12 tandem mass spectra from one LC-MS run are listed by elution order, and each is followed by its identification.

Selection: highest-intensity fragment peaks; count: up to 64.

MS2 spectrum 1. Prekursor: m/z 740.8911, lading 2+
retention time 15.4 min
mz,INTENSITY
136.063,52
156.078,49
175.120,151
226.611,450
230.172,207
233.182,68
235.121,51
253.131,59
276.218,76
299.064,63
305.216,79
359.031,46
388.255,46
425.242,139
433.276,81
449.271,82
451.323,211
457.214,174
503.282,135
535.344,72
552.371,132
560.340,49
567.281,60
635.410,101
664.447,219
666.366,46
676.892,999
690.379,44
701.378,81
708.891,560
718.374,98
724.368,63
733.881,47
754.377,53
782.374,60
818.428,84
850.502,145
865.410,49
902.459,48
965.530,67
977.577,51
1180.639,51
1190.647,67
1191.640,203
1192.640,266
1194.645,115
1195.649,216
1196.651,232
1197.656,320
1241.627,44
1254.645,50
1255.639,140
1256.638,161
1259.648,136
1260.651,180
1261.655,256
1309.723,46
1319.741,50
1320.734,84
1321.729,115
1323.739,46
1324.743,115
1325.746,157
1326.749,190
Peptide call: [TMTpro]-M[Oxidation]DSQM[Oxidation]TK[TMTpro]
Match probability: 0.90
Alternatives: -
Formula: C48[13C]14H107N11[15N]4O21S2; Precursor error: +8.0 ppm; Matched intensity: 16%
Marked peaks: 451.32 (y1 +K[TMTpro]), 552.37 (y2 +T), 567.28 (b2 +[TMTpro]-M[Oxidation]D), 782.37 (b4 +SQ), 535.34 (y2-NH3), 503.28 (b2-CH4SO), 865.41 (b5-CH4SO), 754.38 (a4), 708.89 (precursor-CH4SO²⁺), 305.22 (tag ion)

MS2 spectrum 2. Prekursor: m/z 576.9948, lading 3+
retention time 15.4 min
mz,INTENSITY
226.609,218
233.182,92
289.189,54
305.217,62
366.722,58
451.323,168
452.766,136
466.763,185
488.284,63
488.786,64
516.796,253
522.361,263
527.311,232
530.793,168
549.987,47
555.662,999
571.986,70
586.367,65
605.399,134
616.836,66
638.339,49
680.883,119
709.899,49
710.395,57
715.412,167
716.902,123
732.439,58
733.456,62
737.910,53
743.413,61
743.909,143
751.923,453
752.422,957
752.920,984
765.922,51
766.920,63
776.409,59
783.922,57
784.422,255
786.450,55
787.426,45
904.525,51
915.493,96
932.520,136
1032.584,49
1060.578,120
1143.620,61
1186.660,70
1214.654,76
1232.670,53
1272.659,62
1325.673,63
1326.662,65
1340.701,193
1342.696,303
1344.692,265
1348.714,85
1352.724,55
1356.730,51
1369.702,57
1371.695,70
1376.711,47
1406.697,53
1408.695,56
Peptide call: [TMTpro]-ARAEAEQM[Oxidation]AK[TMTpro]
Match probability: 0.99
Alternatives: -
Formula: C60[13C]14H127N17[15N]4O23S; Precursor error: +8.1 ppm; Matched intensity: 32%
Marked peaks: 451.32 (y1 +K[TMTpro]), 522.36 (y2 +A), 732.44 (b4), 366.72 (b4²⁺), 932.52 (b6 +AE), 466.76 (b6²⁺), 1060.58 (b7 +Q), 530.79 (b7²⁺), 605.40 (y3-CH4SO), 733.46 (y4-CH4SO), 586.37 (b3-NH3), 715.41 (b4-NH3), 786.45 (b5-NH3), 915.49 (b6-NH3), 1143.62 (b8-CH4SO), 1214.65 (b9-CH4SO), 904.53 (a6), 1032.58 (a7), 555.66 (precursor-CH4SO³⁺), 305.22 (tag ion)

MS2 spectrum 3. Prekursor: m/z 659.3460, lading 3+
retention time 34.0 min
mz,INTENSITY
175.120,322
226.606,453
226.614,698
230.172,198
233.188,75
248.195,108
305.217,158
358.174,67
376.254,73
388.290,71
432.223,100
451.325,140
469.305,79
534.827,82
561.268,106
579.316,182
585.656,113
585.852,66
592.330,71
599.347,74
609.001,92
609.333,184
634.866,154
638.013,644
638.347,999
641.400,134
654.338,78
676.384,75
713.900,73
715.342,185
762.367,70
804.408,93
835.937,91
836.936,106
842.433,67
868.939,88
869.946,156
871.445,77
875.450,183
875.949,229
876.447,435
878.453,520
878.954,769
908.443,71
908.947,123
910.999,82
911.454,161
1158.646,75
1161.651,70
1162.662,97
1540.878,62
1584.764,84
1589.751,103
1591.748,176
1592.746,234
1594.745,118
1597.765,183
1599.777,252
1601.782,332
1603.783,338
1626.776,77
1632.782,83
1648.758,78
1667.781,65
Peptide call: [TMTpro]-AEK[TMTpro]MEAM[Oxidation]EQER
Match probability: 0.90
Alternatives: -
Formula: C69[13C]14H140N18[15N]4O28S2; Precursor error: +8.2 ppm; Matched intensity: 27%
Marked peaks: 175.12 (y1 +R), 432.22 (y3 +QE), 561.27 (y4 +E), 376.25 (b1 +[TMTpro]-A), 469.31 (b3²⁺ +EK[TMTpro]), 534.83 (b4²⁺ +M), 599.35 (b5²⁺ +E), 634.87 (b6²⁺ +A), 836.94 (b9²⁺ +M[Oxidation]EQ), 715.34 (y6-CH4SO), 638.01 (precursor-CH4SO³⁺), 305.22 (tag ion), 638.35 (precursor-CH4SO³⁺ isotope)

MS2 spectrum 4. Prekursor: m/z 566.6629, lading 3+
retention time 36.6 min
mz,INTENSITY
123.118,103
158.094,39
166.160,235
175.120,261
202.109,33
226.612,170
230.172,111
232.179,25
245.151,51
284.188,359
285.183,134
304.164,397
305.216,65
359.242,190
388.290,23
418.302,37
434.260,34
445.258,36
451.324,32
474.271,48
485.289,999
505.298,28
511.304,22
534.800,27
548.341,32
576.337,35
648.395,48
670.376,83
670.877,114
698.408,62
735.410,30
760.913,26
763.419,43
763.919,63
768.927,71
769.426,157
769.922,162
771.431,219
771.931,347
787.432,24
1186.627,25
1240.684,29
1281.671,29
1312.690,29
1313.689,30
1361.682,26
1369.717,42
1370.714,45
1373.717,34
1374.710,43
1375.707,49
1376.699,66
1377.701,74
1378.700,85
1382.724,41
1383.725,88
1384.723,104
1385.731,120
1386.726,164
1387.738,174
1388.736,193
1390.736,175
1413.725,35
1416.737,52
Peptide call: [TMTpro]-EAASK[TMTpro]EDLAR
Match probability: 0.90
Alternatives: -
Formula: C60[13C]14H126N16[15N]4O24; Precursor error: +3.8 ppm; Matched intensity: 14%
Marked peaks: 175.12 (y1 +R), 359.24 (y3 +LA), 474.27 (y4 +D), 434.26 (b1 +[TMTpro]-E), 505.30 (b2 +A), 576.34 (b3 +A), 548.34 (b5²⁺ +SK[TMTpro]), 670.38 (b7²⁺ +ED), 158.09 (y1-NH3), 305.22 (tag ion), 670.88 (b7²⁺ isotope)

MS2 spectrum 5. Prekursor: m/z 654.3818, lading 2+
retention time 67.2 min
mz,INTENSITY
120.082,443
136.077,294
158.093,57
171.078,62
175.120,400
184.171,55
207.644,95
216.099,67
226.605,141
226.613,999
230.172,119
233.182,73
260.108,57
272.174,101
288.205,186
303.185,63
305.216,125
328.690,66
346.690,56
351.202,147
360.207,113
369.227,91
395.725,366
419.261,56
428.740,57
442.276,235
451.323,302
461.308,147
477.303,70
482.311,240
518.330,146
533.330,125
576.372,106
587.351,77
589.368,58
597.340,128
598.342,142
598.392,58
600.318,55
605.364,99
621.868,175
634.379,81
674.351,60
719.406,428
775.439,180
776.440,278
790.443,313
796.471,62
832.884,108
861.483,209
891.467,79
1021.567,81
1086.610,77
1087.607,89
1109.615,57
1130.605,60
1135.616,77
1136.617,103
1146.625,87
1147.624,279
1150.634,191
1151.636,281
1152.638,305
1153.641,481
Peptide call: [TMTpro]-IDTVGTEIR
Match probability: 0.90
Alternatives: -
Formula: C50[13C]7H99N13[15N]2O19; Precursor error: +5.6 ppm; Matched intensity: 12%
Marked peaks: 175.12 (y1 +R), 288.21 (y2 +I), 775.44 (y7), 533.33 (b2 +[TMTpro]-ID), 634.38 (b3 +T), 158.09 (y1-NH3), 328.69 (y6-H2O²⁺), 305.22 (tag ion)

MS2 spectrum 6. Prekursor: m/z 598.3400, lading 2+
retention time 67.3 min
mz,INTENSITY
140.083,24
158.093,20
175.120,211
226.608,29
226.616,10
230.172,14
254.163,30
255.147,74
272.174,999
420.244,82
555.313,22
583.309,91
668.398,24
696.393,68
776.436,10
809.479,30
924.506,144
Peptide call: [TMTpro]-DYIIDPR
Match probability: 0.99
Alternatives: -
Formula: C48[13C]7H87N11[15N]2O16; Precursor error: +7.1 ppm; Matched intensity: 96%
Marked peaks: 175.12 (y1 +R), 272.17 (y2 +P), 776.44 (y6), 420.24 (b1 +[TMTpro]-D), 583.31 (b2 +Y), 696.39 (b3 +I), 809.48 (b4 +I), 924.51 (b5 +D), 158.09 (y1-NH3), 254.16 (y2-H2O), 255.15 (y2-NH3), 555.31 (a2), 668.40 (a3)

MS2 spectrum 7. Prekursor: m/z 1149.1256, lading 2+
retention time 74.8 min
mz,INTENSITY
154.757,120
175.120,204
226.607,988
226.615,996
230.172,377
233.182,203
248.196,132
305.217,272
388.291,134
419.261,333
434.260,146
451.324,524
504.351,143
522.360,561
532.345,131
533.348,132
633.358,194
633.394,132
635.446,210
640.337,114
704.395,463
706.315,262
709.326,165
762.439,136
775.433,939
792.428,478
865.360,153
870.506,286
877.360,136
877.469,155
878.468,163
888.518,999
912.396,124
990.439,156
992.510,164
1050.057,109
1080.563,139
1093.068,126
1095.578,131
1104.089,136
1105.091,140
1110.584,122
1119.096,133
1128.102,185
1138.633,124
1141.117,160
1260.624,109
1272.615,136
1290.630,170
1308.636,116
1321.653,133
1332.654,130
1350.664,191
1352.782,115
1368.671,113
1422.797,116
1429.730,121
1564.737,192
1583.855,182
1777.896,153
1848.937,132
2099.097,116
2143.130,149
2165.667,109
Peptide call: [TMTpro]-NLTEDNSQNQDVIAK[TMTpro]
Match probability: 0.99
Alternatives: -
Formula: C84[13C]14H163N23[15N]4O35; Precursor error: +9.2 ppm; Matched intensity: 19%
Marked peaks: 451.32 (y1 +K[TMTpro]), 522.36 (y2 +A), 635.45 (y3 +I), 419.26 (b1 +[TMTpro]-N), 532.35 (b2 +L), 633.39 (b3 +T), 762.44 (b4 +E), 877.47 (b5 +D), 504.35 (a2), 305.22 (tag ion), 878.47 (b5 isotope)

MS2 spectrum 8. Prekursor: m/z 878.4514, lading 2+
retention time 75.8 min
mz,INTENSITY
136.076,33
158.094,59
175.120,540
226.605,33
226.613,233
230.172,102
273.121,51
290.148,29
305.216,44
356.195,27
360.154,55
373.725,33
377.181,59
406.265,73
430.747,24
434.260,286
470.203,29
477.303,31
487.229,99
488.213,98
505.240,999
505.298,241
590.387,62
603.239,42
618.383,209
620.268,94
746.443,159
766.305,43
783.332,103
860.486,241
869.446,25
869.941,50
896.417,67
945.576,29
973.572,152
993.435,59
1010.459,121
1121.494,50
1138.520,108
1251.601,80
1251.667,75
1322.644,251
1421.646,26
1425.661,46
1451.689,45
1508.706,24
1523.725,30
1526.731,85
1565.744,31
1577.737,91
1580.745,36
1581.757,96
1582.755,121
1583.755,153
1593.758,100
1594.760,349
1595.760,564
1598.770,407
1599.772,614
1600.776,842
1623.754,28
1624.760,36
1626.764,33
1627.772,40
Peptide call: [TMTpro]-EALQNIYDQSDR
Match probability: 0.99
Alternatives: -
Formula: C68[13C]7H119N19[15N]2O27; Precursor error: +7.0 ppm; Matched intensity: 53%
Marked peaks: 175.12 (y1 +R), 290.15 (y2 +D), 377.18 (y3 +S), 505.24 (y4 +Q), 620.27 (y5 +D), 783.33 (y6 +Y), 896.42 (y7 +I), 1010.46 (y8 +N), 1138.52 (y9 +Q), 1251.60 (y10 +L), 1322.64 (y11 +A), 434.26 (b1 +[TMTpro]-E), 505.30 (b2 +A), 618.38 (b3 +L), 746.44 (b4 +Q), 860.49 (b5 +N), 973.57 (b6 +I), 1251.67 (b8 +YD), 158.09 (y1-NH3), 273.12 (y2-NH3), 360.15 (y3-NH3), 487.23 (y4-H2O), 488.21 (y4-NH3), 603.24 (y5-NH3), 766.31 (y6-NH3), 993.44 (y8-NH3), 1121.49 (y9-NH3), 406.27 (a1), 477.30 (a2), 590.39 (a3), 945.58 (a6), 869.45 (precursor-H2O²⁺), 869.94 (precursor-NH3²⁺), 356.20 (int(LQN)), 136.08 (imm. Y), 305.22 (tag ion)

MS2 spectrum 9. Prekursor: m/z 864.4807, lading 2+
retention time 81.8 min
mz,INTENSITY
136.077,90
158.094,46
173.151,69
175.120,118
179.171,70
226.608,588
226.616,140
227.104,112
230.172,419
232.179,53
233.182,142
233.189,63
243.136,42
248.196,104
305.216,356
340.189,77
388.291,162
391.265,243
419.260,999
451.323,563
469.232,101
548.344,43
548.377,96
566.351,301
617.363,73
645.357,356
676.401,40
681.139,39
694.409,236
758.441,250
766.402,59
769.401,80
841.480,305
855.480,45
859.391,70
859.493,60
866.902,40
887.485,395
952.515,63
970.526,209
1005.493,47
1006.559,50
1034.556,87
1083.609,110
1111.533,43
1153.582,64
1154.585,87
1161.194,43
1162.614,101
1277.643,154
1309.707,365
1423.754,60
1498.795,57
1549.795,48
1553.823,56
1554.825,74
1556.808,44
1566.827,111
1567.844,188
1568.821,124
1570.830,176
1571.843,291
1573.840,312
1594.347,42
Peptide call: [TMTpro]-NPELEFQDK[TMTpro]
Match probability: 0.99
Alternatives: -
Formula: C65[13C]14H124N14[15N]4O24; Precursor error: +4.7 ppm; Matched intensity: 57%
Marked peaks: 451.32 (y1 +K[TMTpro]), 566.35 (y2 +D), 694.41 (y3 +Q), 841.48 (y4 +F), 970.53 (y5 +E), 1083.61 (y6 +L), 1309.71 (y8 +PE), 419.26 (b1 +[TMTpro]-N), 645.36 (b3 +PE), 758.44 (b4 +L), 887.49 (b5 +E), 1034.56 (b6 +F), 1162.61 (b7 +Q), 1277.64 (b8 +D), 548.34 (y2-H2O), 676.40 (y3-H2O), 952.52 (y5-H2O), 391.27 (a1), 617.36 (a3), 859.49 (a5), 1006.56 (a6), 855.48 (precursor-H2O²⁺), 227.10 (int(PE)), 243.14 (int(EL)), 340.19 (int(PEL)), 469.23 (int(PELE)), 305.22 (tag ion)

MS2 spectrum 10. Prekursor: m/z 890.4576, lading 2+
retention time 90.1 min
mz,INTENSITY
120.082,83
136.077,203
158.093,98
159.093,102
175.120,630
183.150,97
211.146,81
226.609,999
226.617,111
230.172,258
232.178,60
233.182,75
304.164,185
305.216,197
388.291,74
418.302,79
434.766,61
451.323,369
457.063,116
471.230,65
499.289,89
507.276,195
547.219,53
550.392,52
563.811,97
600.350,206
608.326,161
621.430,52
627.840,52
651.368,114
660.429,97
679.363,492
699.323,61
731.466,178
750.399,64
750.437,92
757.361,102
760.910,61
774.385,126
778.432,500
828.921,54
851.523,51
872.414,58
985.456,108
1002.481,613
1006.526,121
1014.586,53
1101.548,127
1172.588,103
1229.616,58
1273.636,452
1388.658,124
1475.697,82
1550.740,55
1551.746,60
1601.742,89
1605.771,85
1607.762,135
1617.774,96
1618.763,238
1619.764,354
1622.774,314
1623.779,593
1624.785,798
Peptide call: [TMTpro]-SDTAVPMPLMEER
Match probability: 0.99
Alternatives: -
Formula: C69[13C]7H127N17[15N]2O25S2; Precursor error: +7.8 ppm; Matched intensity: 41%
Marked peaks: 175.12 (y1 +R), 304.16 (y2 +E), 774.39 (y6), 1002.48 (y8 +PM), 1101.55 (y9 +V), 1172.59 (y10 +A), 1273.64 (y11 +T), 1388.66 (y12 +D), 507.28 (b2 +[TMTpro]-SD), 608.33 (b3 +T), 679.36 (b4 +A), 778.43 (b5 +V), 1006.53 (b7 +PM), 158.09 (y1-NH3), 547.22 (y4-NH3), 757.36 (y6-NH3), 985.46 (y8-NH3), 651.37 (a4), 750.44 (a5), 471.23 (int(PLME)), 699.32 (int(PMPLME)), 305.22 (tag ion)

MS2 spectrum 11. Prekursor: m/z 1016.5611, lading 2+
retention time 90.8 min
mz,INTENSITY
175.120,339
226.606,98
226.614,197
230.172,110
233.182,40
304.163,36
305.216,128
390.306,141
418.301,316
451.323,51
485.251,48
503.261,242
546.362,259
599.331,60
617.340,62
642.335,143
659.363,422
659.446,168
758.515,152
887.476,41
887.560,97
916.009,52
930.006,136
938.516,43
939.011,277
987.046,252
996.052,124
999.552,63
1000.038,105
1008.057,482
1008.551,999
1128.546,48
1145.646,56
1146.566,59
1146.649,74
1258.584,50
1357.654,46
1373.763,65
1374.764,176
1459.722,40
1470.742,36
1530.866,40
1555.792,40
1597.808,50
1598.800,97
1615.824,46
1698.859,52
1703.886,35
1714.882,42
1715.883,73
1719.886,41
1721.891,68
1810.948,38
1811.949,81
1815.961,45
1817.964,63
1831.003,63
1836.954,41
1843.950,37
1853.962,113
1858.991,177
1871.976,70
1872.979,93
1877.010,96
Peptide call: [TMTpro]-IQLVEEELDRAQER
Match probability: 0.99
Alternatives: -
Formula: C80[13C]7H147N23[15N]2O30; Precursor error: +7.6 ppm; Matched intensity: 54%
Marked peaks: 175.12 (y1 +R), 304.16 (y2 +E), 503.26 (y4 +AQ), 659.36 (y5 +R), 887.48 (y7 +LD), 418.30 (b1 +[TMTpro]-I), 546.36 (b2 +Q), 659.45 (b3 +L), 758.52 (b4 +V), 887.56 (b5 +E), 1145.65 (b7 +EE), 1373.76 (b9 +LD), 485.25 (y4-H2O), 642.34 (y5-NH3), 1128.55 (y9-NH3), 390.31 (a1), 1008.06 (precursor-NH3²⁺), 305.22 (tag ion), 1008.55 (precursor-NH3²⁺ isotope), 1146.65 (b7 isotope)

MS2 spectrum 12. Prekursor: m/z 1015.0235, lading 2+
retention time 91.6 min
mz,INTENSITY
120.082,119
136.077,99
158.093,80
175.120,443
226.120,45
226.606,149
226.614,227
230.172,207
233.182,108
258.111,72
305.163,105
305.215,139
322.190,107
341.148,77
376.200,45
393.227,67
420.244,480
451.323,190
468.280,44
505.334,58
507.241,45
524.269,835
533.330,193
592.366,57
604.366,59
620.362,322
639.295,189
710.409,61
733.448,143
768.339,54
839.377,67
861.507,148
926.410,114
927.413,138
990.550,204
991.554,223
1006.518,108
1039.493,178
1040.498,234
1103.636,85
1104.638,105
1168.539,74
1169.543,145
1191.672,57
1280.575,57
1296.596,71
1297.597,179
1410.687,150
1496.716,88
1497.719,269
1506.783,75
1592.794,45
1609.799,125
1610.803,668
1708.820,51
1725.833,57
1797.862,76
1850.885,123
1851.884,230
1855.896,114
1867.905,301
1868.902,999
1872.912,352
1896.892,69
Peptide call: [TMTpro]-DLSLQEISAEDMAFR
Match probability: 0.99
Alternatives: -
Formula: C81[13C]7H142N20[15N]2O30S; Precursor error: +8.2 ppm; Matched intensity: 48%
Marked peaks: 175.12 (y1 +R), 322.19 (y2 +F), 393.23 (y3 +A), 524.27 (y4 +M), 639.30 (y5 +D), 768.34 (y6 +E), 839.38 (y7 +A), 926.41 (y8 +S), 1039.49 (y9 +I), 1168.54 (y10 +E), 1296.60 (y11 +Q), 1496.72 (y13 +SL), 1609.80 (y14 +L), 420.24 (b1 +[TMTpro]-D), 533.33 (b2 +L), 620.36 (b3 +S), 733.45 (b4 +L), 861.51 (b5 +Q), 990.55 (b6 +E), 1103.64 (b7 +I), 158.09 (y1-NH3), 305.16 (y2-NH3), 376.20 (y3-NH3), 507.24 (y4-NH3), 505.33 (a2), 592.37 (a3), 1006.52 (precursor-NH3²⁺), 258.11 (int(QE)), 120.08 (imm. F), 305.22 (tag ion), 991.55 (b6 isotope), 1104.64 (b7 isotope)

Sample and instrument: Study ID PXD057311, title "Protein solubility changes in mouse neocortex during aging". Organism(s): Mus musculus. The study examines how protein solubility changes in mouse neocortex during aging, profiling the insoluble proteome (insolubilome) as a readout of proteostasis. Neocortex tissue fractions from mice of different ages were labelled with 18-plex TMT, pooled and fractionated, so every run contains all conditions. Experimental condition: run type: fraction series; material: neocortex; fraction: basic pH fraction 54. Proteins were proteolysed with trypsin. For these measurements the instrument was Orbitrap Exploris 480 and fragmentation was done by HCD.